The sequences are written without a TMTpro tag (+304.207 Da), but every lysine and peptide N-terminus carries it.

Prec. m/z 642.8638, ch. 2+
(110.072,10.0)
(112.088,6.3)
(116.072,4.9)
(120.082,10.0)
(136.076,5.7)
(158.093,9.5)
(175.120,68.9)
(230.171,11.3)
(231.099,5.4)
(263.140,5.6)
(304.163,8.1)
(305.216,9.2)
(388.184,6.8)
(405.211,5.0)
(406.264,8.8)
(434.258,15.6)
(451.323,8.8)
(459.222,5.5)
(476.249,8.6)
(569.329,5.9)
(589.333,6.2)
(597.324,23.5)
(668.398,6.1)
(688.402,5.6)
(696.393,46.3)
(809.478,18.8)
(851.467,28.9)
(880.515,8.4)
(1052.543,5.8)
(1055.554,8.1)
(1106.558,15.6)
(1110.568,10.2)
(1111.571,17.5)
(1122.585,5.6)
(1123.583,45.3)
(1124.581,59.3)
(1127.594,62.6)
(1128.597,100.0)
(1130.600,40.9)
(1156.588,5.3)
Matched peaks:
y1 +R: 175.120
y2 +E: 304.163
y3 +T: 405.211
y4 +A: 476.249
y5 +I: 589.333
y6 +V: 688.402
y7 +Y: 851.467
b1 +E: 434.258
b2 +Y: 597.324
b3 +V: 696.393
b4 +I: 809.478
b5 +A: 880.515
y1-NH3: 158.093
y3-NH3: 388.184
y4-NH3: 459.222
a1: 406.264
a2: 569.329
a3: 668.398
imm R-NH3: 112.088
imm Y: 136.076
tag ion: 305.216
Best match: EYVIATER (99%)
Formula: C51[13C]7H94N12[15N]2O18
Precursor error: +6.6 ppm
Intensity explained: 42%
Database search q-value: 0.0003
Organism: Mus musculus
Observed mass: 1283.713 Da
Stretches of unproven order: none

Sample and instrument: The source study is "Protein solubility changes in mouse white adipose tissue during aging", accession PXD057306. The sample was sourced from Mus musculus. The sample was digested using trypsin. The mass spectrometer used was Q Exactive HF, with HCD as the fragmentation method.